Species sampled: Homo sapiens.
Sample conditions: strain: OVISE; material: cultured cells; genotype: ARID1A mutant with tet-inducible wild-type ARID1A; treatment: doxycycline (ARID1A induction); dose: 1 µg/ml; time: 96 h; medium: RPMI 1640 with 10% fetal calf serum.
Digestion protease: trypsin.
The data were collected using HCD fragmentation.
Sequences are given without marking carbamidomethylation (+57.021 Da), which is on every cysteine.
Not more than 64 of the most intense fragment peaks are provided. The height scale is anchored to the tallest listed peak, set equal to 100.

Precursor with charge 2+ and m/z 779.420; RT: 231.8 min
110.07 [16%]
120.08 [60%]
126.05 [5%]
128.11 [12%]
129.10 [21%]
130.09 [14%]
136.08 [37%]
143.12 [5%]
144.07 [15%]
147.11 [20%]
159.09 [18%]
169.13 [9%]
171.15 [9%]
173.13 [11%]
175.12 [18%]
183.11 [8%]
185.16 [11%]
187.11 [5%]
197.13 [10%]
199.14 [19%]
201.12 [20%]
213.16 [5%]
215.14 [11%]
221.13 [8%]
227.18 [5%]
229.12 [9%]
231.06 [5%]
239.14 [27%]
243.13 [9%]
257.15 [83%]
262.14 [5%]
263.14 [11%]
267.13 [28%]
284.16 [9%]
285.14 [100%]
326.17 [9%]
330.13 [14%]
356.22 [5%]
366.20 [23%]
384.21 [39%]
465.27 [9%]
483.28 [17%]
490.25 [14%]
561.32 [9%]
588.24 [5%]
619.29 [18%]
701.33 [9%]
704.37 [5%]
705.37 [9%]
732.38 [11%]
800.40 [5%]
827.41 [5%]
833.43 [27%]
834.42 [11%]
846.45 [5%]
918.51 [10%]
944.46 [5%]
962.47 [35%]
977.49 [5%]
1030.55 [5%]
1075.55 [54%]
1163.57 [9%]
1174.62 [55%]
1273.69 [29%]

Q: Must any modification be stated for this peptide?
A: Yes, the peptide carries acetylation on the N-terminus.

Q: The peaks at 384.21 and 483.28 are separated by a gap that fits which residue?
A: The residue mass of valine (V) is 99.07, which matches the gap of 99.07.

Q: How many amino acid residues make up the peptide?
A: Residues: 13.

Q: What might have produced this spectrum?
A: (ac)-EIVVLETLEDIDK [very high, 99%]

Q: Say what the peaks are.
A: y1-H2O 129.10, y1-NH3 130.09, a1 144.07, y1 147.11, internal VV-CO 171.15, internal IV-CO 185.16, internal TL-H2O 197.13, internal VV 199.14, internal DI-CO 201.12, internal IV 213.16, internal TL 215.14, internal DI 229.12, internal LE 243.13, a2 257.15, y2 262.14, b2-H2O 267.13, b2 285.14, a3 356.22, b3-H2O 366.20, b3 384.21, b4-H2O 465.27, b4 483.28, y4 490.25, y5 619.29, y6 732.38, y7 833.43, y8-H2O 944.46, y8 962.47, y9 1075.55, y10 1174.62, y11 1273.69

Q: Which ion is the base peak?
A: The signal at m/z 285.14 corresponds to b2, namely the first 2 residues (EI), charge 1+.

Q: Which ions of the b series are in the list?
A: b2, b3 and b4.

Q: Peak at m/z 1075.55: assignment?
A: m/z 1075.55 = y9; the last 9 residues (LETLEDIDK), charge 1+.

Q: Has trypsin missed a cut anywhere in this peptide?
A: No, none.